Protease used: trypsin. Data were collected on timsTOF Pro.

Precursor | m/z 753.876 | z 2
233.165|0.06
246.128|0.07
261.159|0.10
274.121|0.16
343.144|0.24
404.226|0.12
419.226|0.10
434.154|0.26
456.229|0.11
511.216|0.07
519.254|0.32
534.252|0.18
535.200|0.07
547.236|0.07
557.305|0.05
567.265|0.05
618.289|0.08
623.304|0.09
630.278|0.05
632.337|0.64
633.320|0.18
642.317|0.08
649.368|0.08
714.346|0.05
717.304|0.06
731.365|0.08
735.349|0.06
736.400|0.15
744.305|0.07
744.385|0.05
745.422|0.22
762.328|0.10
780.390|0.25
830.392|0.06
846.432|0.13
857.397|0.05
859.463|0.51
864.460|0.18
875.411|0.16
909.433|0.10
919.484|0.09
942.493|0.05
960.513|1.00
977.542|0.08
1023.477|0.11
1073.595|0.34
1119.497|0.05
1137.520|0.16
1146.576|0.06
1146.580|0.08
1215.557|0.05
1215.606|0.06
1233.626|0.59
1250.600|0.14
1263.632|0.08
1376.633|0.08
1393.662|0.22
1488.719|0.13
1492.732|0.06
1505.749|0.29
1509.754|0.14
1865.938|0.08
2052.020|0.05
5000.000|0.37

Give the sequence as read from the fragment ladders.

Precursor at m/z 753.876 and 2+, hence neutral mass 1505.737 Da.

Take water plus a proton (19.018) as the start and read the y series from the C-terminus:
y 404.226: +385.208 = a gap, left open
y 519.254: +115.028 = D
y 632.337: +113.083 = L/I
y 745.422: +113.085 = L/I
y 859.463: +114.041 = N
y 960.513: +101.050 = T
y 1073.595: +113.082 = L/I
y 1233.626: +160.031 = C(+57.02)
y 1393.662: +160.036 = C(+57.02)
Last y ion to MH+: 113.08 = L/I

b-ion series, N-terminus onward, starting at 1.007 (a proton):
b2 274.121: +273.114 = possibly C(+57.02) + L/I, or S + W
b3 434.154: +160.033 = C(+57.02)
b4 547.236: +113.082 = L/I
b6 762.328: +215.092 = possibly N + T, or Q + S
b7 875.411: +113.083 = L/I

What the steps support is LC[Carbamidomethyl]C[Carbamidomethyl]LTNLLD<385.208>; they leave the rest open. Mass does not tell L from I, so L stands for either.

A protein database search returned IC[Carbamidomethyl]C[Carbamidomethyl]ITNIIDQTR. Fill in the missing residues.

The gap of 385.208 is QTR, calculated 385.207.
Peptide mass: 1505.733 Da (calculated).

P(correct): 99%
Explained peaks: a2 246.128, b2 274.121, y3 404.226, b3 434.154, y4 519.254, int C[Carbamidomethyl]C[Carbamidomethyl]IT 535.200, b4 547.236, b5-H2O 630.278, y5 632.337, y6 745.422, b6 762.328, b7-H2O 857.397, y7 859.463, b7 875.411, y8-H2O 942.493, y8 960.513, y9 1073.595, y10-H2O 1215.606, y10 1233.626, y11-NH3 1376.633, y11 1393.662